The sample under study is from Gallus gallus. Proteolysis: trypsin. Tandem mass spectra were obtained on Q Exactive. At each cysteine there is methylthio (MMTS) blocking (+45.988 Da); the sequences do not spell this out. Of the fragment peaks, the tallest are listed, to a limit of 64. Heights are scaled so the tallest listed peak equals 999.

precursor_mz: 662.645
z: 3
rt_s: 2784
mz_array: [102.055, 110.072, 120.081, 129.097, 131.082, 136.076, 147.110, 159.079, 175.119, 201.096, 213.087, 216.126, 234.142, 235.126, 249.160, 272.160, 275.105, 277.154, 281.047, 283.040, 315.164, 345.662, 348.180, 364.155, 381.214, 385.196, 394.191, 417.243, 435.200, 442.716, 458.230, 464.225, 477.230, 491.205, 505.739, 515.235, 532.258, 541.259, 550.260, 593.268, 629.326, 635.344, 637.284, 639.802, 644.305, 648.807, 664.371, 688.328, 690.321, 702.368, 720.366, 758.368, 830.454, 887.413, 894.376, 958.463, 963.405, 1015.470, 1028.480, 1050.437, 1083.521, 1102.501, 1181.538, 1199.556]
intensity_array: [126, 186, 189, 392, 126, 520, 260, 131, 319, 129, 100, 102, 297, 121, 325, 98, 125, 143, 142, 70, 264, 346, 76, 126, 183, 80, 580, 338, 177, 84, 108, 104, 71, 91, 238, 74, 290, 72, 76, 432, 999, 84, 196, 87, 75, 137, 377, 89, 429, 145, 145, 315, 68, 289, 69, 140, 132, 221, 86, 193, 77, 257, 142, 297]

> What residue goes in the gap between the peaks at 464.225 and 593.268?
The residue matching the gap of 129.043 is glutamate (E), residue mass 129.043.

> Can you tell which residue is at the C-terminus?
It is arginine (R).

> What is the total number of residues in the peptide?
Length: 19 residues.

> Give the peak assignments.
Imm-E 102.055
Imm-H 110.072
a2+ 131.082
b2+ 159.079
y1+ 175.119
internal PD 213.087
y5++ 315.164
b7++ 345.662
b8++ 394.191
y3+ 417.243
y7-H2O++ 435.200
b9++ 442.716
b5+ 464.225
b10-H2O++ 477.230
b11-H2O++ 505.739
b12-H2O++ 541.259
b12++ 550.260
b6+ 593.268
y5+ 629.326
y12-H2O++ 639.802
y12++ 648.807
y13-H2O++ 688.328
b7+ 690.321
y6+ 758.368
y7+ 887.413
y9+ 1015.470
b11+ 1028.480
y10+ 1102.501
y11-H2O+ 1181.538
y11+ 1199.556

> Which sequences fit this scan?
SAPHAEPPPSGAEEPDLER
Est. probability: 0.99
Also possible: -